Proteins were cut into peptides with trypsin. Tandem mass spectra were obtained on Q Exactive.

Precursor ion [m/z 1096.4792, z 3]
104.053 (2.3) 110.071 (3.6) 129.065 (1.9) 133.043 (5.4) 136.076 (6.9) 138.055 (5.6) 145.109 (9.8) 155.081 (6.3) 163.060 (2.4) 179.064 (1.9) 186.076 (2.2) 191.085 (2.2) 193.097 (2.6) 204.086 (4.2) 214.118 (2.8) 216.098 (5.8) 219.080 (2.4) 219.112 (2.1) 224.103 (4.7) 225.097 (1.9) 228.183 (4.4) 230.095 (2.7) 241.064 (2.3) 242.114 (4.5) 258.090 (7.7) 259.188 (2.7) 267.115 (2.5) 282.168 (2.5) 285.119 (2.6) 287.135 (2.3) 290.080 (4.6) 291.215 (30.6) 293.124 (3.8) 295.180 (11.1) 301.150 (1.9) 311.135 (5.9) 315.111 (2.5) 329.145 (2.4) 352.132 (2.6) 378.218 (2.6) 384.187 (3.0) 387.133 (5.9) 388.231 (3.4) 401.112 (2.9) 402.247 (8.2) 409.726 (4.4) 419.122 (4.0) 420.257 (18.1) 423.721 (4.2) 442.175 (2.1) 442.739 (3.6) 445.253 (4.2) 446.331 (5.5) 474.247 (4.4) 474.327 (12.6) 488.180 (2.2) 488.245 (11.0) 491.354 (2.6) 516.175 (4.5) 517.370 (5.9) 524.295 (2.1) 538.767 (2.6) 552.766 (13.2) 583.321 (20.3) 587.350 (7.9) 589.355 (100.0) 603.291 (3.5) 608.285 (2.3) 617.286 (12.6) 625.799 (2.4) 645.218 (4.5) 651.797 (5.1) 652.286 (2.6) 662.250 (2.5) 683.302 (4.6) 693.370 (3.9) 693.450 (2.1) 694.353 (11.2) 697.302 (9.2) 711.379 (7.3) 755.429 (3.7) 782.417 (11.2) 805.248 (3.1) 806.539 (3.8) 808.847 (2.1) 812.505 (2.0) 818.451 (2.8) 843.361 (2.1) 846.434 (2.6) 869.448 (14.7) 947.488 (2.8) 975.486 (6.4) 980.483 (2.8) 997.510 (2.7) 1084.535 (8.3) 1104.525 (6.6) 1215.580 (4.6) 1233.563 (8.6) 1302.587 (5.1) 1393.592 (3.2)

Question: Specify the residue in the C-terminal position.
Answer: K, lysine.

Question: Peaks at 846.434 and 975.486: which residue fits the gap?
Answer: Subtraction gives 129.052, which matches the residue mass of glutamate (E) (129.043).

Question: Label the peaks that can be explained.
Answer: 291.215: y1 +K[iTRAQ4plex]; 420.257: y2 +E; 583.321: y3 +Y; 711.379: y4 +Q; 782.417: y5 +A; 869.448: y6 +S; 997.510: y7 +Q; 1084.535: y8 +S; 1215.580: y9 +M; 474.327: b2 +[iTRAQ4plex]-GK[iTRAQ4plex]; 589.355: b3 +D; 295.180: b3^2; 846.434: b5 +PC[Carbamidomethyl]; 423.721: b5^2; 975.486: b6 +E; 488.245: b6^2; 1104.525: b7 +E; 552.766: b7^2; 1233.563: b8 +E; 617.286: b8^2; 1393.592: b9 +C[Carbamidomethyl]; 697.302: b9^2; 402.247: y2-H2O; 693.370: y4-H2O; 694.353: y4-NH3; 980.483: y7-NH3; 808.847: b12-H2O^2; 446.331: a2; 947.488: a6; 155.081: PG internal; 191.085: SM-CO internal; 216.098: SQ internal; 219.080: SM internal; 224.103: PGS-H2O internal; 230.095: PC[Carbamidomethyl]-CO internal; 242.114: PGS internal; 258.090: PC[Carbamidomethyl] internal; 287.135: QSA internal; 290.080: C[Carbamidomethyl]E internal; 315.111: C[Carbamidomethyl]PG internal; 329.145: PGSS internal; 352.132: MGY internal; 387.133: PC[Carbamidomethyl]E internal; 388.231: K[iTRAQ4plex]D internal; 401.112: C[Carbamidomethyl]EE-H2O internal; 419.122: C[Carbamidomethyl]EE internal; 516.175: PC[Carbamidomethyl]EE internal; 645.218: PC[Carbamidomethyl]EEE internal; 805.248: PC[Carbamidomethyl]EEEC[Carbamidomethyl] internal; 104.053: imm. M; 133.043: imm. C(cam); 136.076: imm. Y; 145.109: tag ion

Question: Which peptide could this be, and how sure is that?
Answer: [iTRAQ4plex]-GK[iTRAQ4plex]DPC[Carbamidomethyl]EEEC[Carbamidomethyl]PGSSMGYMSQSAQYEK[iTRAQ4plex]
Conf.: 99%

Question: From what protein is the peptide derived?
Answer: A-kinase anchor protein 4 (Akap4, Q60662), residues 564 to 588 (shared; other genes: 1).

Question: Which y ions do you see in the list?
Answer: y1, y2, y3, y4, y5, y6, y7, y8 and y9.